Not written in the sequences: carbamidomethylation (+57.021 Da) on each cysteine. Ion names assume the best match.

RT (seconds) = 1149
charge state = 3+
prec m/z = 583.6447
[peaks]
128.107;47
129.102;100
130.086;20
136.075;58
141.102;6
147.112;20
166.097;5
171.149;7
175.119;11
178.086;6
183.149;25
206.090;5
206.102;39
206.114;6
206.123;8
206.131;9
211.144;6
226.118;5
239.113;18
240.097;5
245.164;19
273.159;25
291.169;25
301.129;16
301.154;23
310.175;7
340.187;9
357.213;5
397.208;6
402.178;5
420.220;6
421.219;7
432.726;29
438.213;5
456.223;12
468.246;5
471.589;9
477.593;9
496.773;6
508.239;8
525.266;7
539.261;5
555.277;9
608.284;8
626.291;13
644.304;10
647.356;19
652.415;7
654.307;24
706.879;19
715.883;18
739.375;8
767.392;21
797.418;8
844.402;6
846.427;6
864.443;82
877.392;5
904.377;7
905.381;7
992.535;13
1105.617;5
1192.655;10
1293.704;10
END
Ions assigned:
  147.112 y1
  310.175 y2
  397.208 y3
  525.266 y4
  654.307 y5
  767.392 y6
  864.443 y7
  432.726 y7^2
  992.535 y8
  496.773 y8^2
  1105.617 y9
  1192.655 y10
  1293.704 y11
  647.356 y11^2
  715.883 y12^2
  477.593 y12^3
  797.418 y13^2
  456.223 b3
  644.304 b5
  129.102 y1-H2O
  130.086 y1-NH3
  508.239 y4-NH3
  846.427 y7-H2O
  706.879 y12-H2O^2
  301.154 b2-H2O
  438.213 b3-H2O
  539.261 b4-H2O
  626.291 b5-H2O
  739.375 b6-H2O
  128.107 a1
  291.169 a2
  183.149 PL-CO internal
  211.144 PL internal
  239.113 HT internal
  301.129 YH internal
  340.187 PLE internal
  402.178 YHT internal
  468.246 PLEQ internal
  555.277 PLEQS internal
  136.075 imm Y
Call: (+42.01)-IYHTSIKPLEQSYK (confidence 0.80)
Neutral mass: 1747.912 Da

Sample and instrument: Sampled organism(s): Mus musculus. Experimental condition: genotype: wild type; treatment: anti-MCCA antibody pull-down. The proteins underwent trypsin digestion. Spectra from Q Exactive, fragmentation method HCD.